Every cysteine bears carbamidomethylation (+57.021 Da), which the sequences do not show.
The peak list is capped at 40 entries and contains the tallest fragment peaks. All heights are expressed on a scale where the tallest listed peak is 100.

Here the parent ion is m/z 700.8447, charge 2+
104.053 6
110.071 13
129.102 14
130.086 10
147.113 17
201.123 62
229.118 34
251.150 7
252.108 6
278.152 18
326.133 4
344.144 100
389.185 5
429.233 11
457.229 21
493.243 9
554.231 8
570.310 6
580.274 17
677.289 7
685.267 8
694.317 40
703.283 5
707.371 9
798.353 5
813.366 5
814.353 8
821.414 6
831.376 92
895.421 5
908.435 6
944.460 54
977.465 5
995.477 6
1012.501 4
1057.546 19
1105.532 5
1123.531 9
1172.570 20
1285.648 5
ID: DLDILHNSSQMK
P(correct): 0.99
PTMs: none | Precursor error: -1.2 ppm | Intensity explained: 94% | Backbone bonds with an ion: 11 of 11
Peaks accounted for: imm(M) 104.05, imm(H) 110.07, y1-H2O 129.10, y1-NH3 130.09, y1 147.11, a2 201.12, b2 229.12, internal LH 251.15, internal HN 252.11, y2 278.15, b3-H2O 326.13, b3 344.14, y3-NH3 389.19, a4 429.23, b4 457.23, y4 493.24, b5 570.31, y5 580.27, y6-NH3 677.29, y6 694.32, b6 707.37, y7-H2O 813.37, y7-NH3 814.35, b7 821.41, y7 831.38, y8 944.46, b9-H2O 977.47, b9 995.48, y9 1057.55, b10-H2O 1105.53, b10 1123.53, y10 1172.57, y11 1285.65

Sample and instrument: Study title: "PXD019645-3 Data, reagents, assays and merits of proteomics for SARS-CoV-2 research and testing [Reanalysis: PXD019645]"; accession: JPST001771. Conditions of this sample: material: cells. Proteins were digested with trypsin. For these measurements the instrument was Orbitrap Fusion Lumos.